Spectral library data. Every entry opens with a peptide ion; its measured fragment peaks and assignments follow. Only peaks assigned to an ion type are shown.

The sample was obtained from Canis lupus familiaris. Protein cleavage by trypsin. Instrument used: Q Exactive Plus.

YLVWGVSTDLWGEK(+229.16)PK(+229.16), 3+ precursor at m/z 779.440
136.0757 999 Imm-Y
159.0918 437 Imm-W
230.1703 544 whole tag
244.1085 198 int WG
249.1597 878 a2
258.1603 87 int VW-28
277.1546 921 b2
286.1551 100 int VW
304.1137 62 int STD
343.1770 126 int VWG
376.2234 88 b3
376.2751 231 y1
415.7992 78 y3^2
455.3168 39 y2-18
473.3295 425 y2
508.8300 181 y5^2
601.8692 161 y6^2
619.3222 38 b5
658.4126 216 y7^2
715.9258 79 y8^2
766.4485 102 y9^2
809.9637 357 y10^2
830.5872 58 y3
859.5063 127 y11^2
888.0096 400 y12^2
981.0501 223 y13^2
1016.6520 219 y5
1030.5793 68 y14^2
1202.7332 80 y6
Chance of being right: 99%

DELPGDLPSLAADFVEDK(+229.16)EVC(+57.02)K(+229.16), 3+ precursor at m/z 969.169
102.0550 21 Imm-E
120.0808 18 Imm-F
155.0814 79 int PG
157.0974 24 int PS-28
167.0813 64 int PS-18
185.0919 72 int PS
201.1234 28 int SL
217.0819 273 a2
230.1702 190 whole tag
245.0766 483 b2
270.1081 999 int PGD
280.1653 62 int LPS-18
298.1761 61 int LPS
358.1608 47 b3
369.2130 47 int PSLA
376.2757 62 y1
383.1925 259 int LPGD
536.3065 92 y2
555.2764 42 int PSLAAD
561.3414 182 y5^2
567.2770 22 int PGDLPS
609.2479 19 b6-18
618.8549 50 y6^2
627.2634 20 b6
635.3740 50 y3
683.3764 39 y7^2
712.3514 36 a7
732.9100 38 y8^2
740.3469 20 b7
764.4177 40 y4
806.4446 149 y9^2
850.1176 85 y19^3
863.9571 83 y10^2
899.4773 159 y11^2
934.9952 182 y12^2
991.5367 58 y13^2
1035.0543 86 y14^2
1074.5730 34 y15-18^2
1083.5801 735 y15^2
1121.6786 66 y5
1140.1211 73 y16^2
1197.6367 27 y17^2
1226.1472 48 y18^2
1236.7035 32 y6
1274.6788 129 y19^2
1365.7444 47 y7
1464.8136 18 y8
1611.8756 21 y9
Chance of being right: 99%